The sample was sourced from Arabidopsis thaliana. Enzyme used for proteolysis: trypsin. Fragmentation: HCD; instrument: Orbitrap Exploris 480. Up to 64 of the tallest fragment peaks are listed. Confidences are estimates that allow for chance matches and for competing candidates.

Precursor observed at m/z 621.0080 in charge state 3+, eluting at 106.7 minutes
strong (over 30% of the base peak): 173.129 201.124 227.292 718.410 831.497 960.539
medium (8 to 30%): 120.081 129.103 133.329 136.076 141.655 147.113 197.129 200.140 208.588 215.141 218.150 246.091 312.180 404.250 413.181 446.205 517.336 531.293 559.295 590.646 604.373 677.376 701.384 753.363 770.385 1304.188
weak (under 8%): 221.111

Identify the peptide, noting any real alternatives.
SLMNLTQLELNSLSVAK
Chance of being right: 0.99
Also possible: n/a

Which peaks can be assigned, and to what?
147.113 y1
218.150 y2
404.250 y4
517.336 y5
604.373 y6
718.410 y7
831.497 y8
960.539 y9
201.124 b2
446.205 b4
559.295 b5
129.103 y1-H2O
200.140 y2-H2O
701.384 y7-NH3
770.385 b7-H2O
173.129 a2
197.129 internal-LT-H2O
215.141 internal-LT
246.091 internal-MN

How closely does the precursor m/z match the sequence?
m/z (calc) = 621.0082; error = -0.3 ppm.

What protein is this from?
Major facilitator superfamily protein (MFS1, Q9SW40), residues 45 to 61; it is shared, with other genes numbering 3.

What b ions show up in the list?
b2, b4 and b5.

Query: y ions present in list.
y1, y2, y4, y5, y6, y7, y8 and y9.